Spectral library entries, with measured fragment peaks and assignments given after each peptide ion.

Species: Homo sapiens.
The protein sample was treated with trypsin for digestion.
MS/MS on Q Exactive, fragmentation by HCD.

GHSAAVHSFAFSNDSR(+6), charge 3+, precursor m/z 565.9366
m/z 110.072 intensiteit 100 (imm(H))
m/z 120.081 intensiteit 61 (imm(F))
m/z 122.072 intensiteit 12
m/z 127.051 intensiteit 8
m/z 150.067 intensiteit 8
m/z 167.093 intensiteit 30 (a2)
m/z 178.062 intensiteit 25
m/z 181.139 intensiteit 10 (y1)
m/z 195.088 intensiteit 61 (b2)
m/z 207.114 intensiteit 8
m/z 219.150 intensiteit 49
m/z 225.100 intensiteit 8 (HS internal)
m/z 230.115 intensiteit 11 (SAA internal)
m/z 247.145 intensiteit 27
m/z 268.172 intensiteit 61 (y2)
m/z 282.120 intensiteit 8 (b3)
m/z 330.665 intensiteit 19 (b7++)
m/z 365.178 intensiteit 17 (b8-H2O++)
m/z 374.182 intensiteit 14 (b8++)
m/z 424.192 intensiteit 9 (b5)
m/z 441.255 intensiteit 11
m/z 505.254 intensiteit 9 (b6-H2O)
m/z 523.265 intensiteit 22 (b6)
m/z 559.587 intensiteit 13
m/z 559.924 intensiteit 16
m/z 584.275 intensiteit 17 (y5)
m/z 646.295 intensiteit 9
m/z 646.795 intensiteit 10
m/z 655.370 intensiteit 9
m/z 686.397 intensiteit 19
m/z 731.343 intensiteit 24 (y6)
m/z 751.360 intensiteit 8 (y14++)
m/z 784.434 intensiteit 13
m/z 785.466 intensiteit 13
m/z 802.380 intensiteit 33 (y7)
m/z 882.497 intensiteit 16
m/z 883.500 intensiteit 31
m/z 949.448 intensiteit 25 (y8)
m/z 1036.480 intensiteit 36 (y9)
m/z 1173.535 intensiteit 9 (y10)
How sure: 0.99

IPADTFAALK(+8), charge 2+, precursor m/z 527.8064
m/z 100.076 intensiteit 7
m/z 104.054 intensiteit 6
m/z 110.072 intensiteit 46
m/z 120.081 intensiteit 39 (imm(F))
m/z 129.102 intensiteit 7
m/z 136.076 intensiteit 26
m/z 137.105 intensiteit 17
m/z 137.116 intensiteit 17 (y1-H2O)
m/z 141.103 intensiteit 32 (PA-CO internal)
m/z 144.081 intensiteit 8
m/z 145.098 intensiteit 8
m/z 149.024 intensiteit 11
m/z 155.128 intensiteit 33 (y1)
m/z 157.134 intensiteit 7
m/z 169.098 intensiteit 22 (PA internal)
m/z 181.139 intensiteit 7
m/z 183.150 intensiteit 15 (a2)
m/z 185.166 intensiteit 11
m/z 207.114 intensiteit 19
m/z 211.145 intensiteit 9 (b2)
m/z 217.136 intensiteit 7
m/z 233.166 intensiteit 8
m/z 268.211 intensiteit 12 (y2)
m/z 284.125 intensiteit 15 (PAD internal)
m/z 339.249 intensiteit 9 (y3)
m/z 358.208 intensiteit 7
m/z 385.173 intensiteit 10 (PADT internal)
m/z 410.287 intensiteit 8 (y4)
m/z 471.198 intensiteit 6
m/z 471.265 intensiteit 100 (y9++)
m/z 506.225 intensiteit 8
m/z 557.356 intensiteit 8 (y5)
m/z 656.304 intensiteit 6
m/z 658.400 intensiteit 11 (y6)
m/z 667.336 intensiteit 7
m/z 773.431 intensiteit 33 (y7)
m/z 787.392 intensiteit 7
m/z 844.467 intensiteit 46 (y8)
m/z 941.527 intensiteit 22 (y9)
m/z 942.514 intensiteit 10
How sure: 0.99

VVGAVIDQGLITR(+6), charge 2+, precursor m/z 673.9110
m/z 101.072 intensiteit 15 (imm(Q))
m/z 102.397 intensiteit 4
m/z 110.072 intensiteit 3
m/z 120.081 intensiteit 4
m/z 127.634 intensiteit 4
m/z 136.076 intensiteit 10
m/z 143.118 intensiteit 4
m/z 157.097 intensiteit 5 (VG internal)
m/z 171.150 intensiteit 96 (a2)
m/z 181.140 intensiteit 9 (y1)
m/z 183.114 intensiteit 5
m/z 185.166 intensiteit 5 (VI-CO internal)
m/z 193.098 intensiteit 13
m/z 199.145 intensiteit 42 (b2)
m/z 213.160 intensiteit 3 (VI internal)
m/z 221.092 intensiteit 4
m/z 225.161 intensiteit 5
m/z 228.135 intensiteit 38 (VGA internal)
m/z 256.166 intensiteit 42 (b3)
m/z 282.186 intensiteit 13 (y2)
m/z 299.208 intensiteit 29 (a4)
m/z 327.203 intensiteit 56 (b4)
m/z 341.220 intensiteit 6 (GAVI internal)
m/z 381.253 intensiteit 3
m/z 395.272 intensiteit 9 (y3)
m/z 398.278 intensiteit 7 (a5)
m/z 426.273 intensiteit 9 (b5)
m/z 440.288 intensiteit 6
m/z 565.378 intensiteit 19 (y5)
m/z 676.411 intensiteit 7 (y6-NH3)
m/z 693.437 intensiteit 56 (y6)
m/z 807.465 intensiteit 3
m/z 808.464 intensiteit 61 (y7)
m/z 819.445 intensiteit 3
m/z 921.549 intensiteit 90 (y8)
m/z 998.522 intensiteit 13
m/z 1020.618 intensiteit 45 (y9)
m/z 1091.653 intensiteit 11 (y10)
m/z 1148.677 intensiteit 100 (y11)
m/z 1247.759 intensiteit 3
How sure: 0.99

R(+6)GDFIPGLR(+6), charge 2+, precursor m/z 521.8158
m/z 110.072 intensiteit 29
m/z 117.104 intensiteit 13
m/z 120.081 intensiteit 22 (imm(F))
m/z 121.088 intensiteit 11
m/z 129.103 intensiteit 11
m/z 136.076 intensiteit 35
m/z 155.083 intensiteit 13 (PG internal)
m/z 159.092 intensiteit 13
m/z 163.129 intensiteit 19 (y1-H2O)
m/z 164.113 intensiteit 18 (y1-NH3)
m/z 173.129 intensiteit 30
m/z 181.140 intensiteit 90 (y1)
m/z 185.165 intensiteit 40
m/z 213.161 intensiteit 15
m/z 249.162 intensiteit 11
m/z 299.064 intensiteit 15
m/z 301.061 intensiteit 15
m/z 318.152 intensiteit 12 (b3-NH3)
m/z 335.178 intensiteit 58 (b3)
m/z 418.996 intensiteit 13
m/z 431.273 intensiteit 41 (y4-NH3)
m/z 448.297 intensiteit 26 (y4)
m/z 477.244 intensiteit 12
m/z 482.246 intensiteit 15 (b4)
m/z 483.263 intensiteit 28
m/z 513.302 intensiteit 100 (parent-NH3++)
m/z 567.337 intensiteit 20 (a5)
m/z 578.311 intensiteit 15
m/z 581.269 intensiteit 14
m/z 582.329 intensiteit 13
m/z 595.331 intensiteit 37 (b5)
m/z 708.451 intensiteit 55 (y6)
m/z 717.346 intensiteit 13
m/z 749.414 intensiteit 24
m/z 793.414 intensiteit 20
m/z 830.437 intensiteit 28
m/z 834.496 intensiteit 32 (a8)
m/z 841.465 intensiteit 13
m/z 862.493 intensiteit 20 (b8)
m/z 880.501 intensiteit 22 (y8)
How sure: 0.99